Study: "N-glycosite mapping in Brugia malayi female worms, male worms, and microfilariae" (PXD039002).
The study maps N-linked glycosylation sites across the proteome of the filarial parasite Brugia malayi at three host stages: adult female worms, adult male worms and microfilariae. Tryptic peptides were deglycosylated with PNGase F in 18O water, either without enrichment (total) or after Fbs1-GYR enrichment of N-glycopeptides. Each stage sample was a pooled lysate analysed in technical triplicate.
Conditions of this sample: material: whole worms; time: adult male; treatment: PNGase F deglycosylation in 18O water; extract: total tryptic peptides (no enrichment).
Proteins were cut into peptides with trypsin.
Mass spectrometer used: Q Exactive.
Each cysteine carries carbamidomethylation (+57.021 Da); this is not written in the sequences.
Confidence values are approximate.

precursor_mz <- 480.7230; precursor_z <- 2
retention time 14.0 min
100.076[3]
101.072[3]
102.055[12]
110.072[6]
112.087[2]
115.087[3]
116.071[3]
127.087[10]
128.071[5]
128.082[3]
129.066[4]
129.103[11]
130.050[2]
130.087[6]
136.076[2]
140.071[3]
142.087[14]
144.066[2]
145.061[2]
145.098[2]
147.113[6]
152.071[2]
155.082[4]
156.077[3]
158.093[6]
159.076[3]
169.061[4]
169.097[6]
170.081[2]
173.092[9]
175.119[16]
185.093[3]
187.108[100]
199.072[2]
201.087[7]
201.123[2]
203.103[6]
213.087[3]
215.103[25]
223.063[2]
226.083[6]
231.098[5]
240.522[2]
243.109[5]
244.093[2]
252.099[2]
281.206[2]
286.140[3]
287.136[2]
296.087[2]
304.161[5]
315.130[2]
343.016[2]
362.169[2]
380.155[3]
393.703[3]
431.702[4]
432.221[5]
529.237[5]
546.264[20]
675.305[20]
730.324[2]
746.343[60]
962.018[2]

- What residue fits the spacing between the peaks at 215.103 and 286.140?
  Taking the difference yields 71.037, in agreement with alanine (A), residue mass 71.037.

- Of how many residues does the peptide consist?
  Residue count: 8.

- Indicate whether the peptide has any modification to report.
  No, none to report.

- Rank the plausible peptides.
  DVAENQER (prob. 99%)

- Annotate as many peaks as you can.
  101.072: immonium Q; 102.055: immonium E; 112.087: immonium R-NH3; 158.093: y(1)-NH3; 173.092: int(AE-CO); 175.119: y(1); 187.108: a(2); 201.087: int(AE); 215.103: b(2); 226.083: int(EN-H2O); 243.109: int(NQ); 244.093: int(EN); 286.140: b(3); 287.136: y(2)-NH3; 304.161: y(2); 315.130: int(AEN); 432.221: y(3); 529.237: y(4)-NH3; 546.264: y(4); 675.305: y(5); 746.343: y(6)